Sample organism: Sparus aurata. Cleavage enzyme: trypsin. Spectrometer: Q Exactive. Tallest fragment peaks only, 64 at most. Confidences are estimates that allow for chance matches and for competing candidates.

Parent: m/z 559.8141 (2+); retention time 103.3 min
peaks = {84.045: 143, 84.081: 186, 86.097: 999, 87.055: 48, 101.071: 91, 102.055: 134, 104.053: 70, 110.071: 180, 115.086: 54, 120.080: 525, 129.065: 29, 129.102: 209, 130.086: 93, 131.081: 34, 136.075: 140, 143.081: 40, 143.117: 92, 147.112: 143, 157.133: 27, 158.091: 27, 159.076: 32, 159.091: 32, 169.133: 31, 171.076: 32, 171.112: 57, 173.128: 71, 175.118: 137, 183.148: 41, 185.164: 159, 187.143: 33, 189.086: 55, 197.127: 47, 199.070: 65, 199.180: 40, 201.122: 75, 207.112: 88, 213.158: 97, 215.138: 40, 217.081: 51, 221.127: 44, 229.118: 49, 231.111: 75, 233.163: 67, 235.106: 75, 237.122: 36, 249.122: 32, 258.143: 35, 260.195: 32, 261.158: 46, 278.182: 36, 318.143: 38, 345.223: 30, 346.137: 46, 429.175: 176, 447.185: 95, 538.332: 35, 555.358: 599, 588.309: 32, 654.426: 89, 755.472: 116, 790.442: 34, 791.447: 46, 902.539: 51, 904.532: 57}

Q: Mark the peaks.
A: 175.118 (y1+), 345.223 (y3+), 555.358 (y5+), 278.182 (y5++), 654.426 (y6+), 755.472 (y7+), 902.539 (y8+), 217.081 (b2+), 158.091 (y1-NH3+), 538.332 (y5-NH3+), 199.070 (b2-H2O+), 346.137 (b3-H2O+), 447.185 (b4-H2O+), 102.055 (a1+), 189.086 (a2+), 143.117 (internal LG-CO), 169.133 (internal VP-CO), 171.112 (internal LG), 173.128 (internal TV-CO), 197.127 (internal VP), 201.122 (internal TV), 207.112 (internal SF-CO), 221.127 (internal FT-CO), 231.111 (internal FT-H2O), 235.106 (internal SF), 249.122 (internal FT), 84.045 (Imm-E-H2O), 86.097 (Imm-L/I), 120.080 (Imm-F)

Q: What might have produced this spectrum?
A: ESFTVPLGLR
Conf.: 99%

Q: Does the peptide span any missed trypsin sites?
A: Zero missed sites.

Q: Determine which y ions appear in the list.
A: y1, y3, y5, y6, y7 and y8.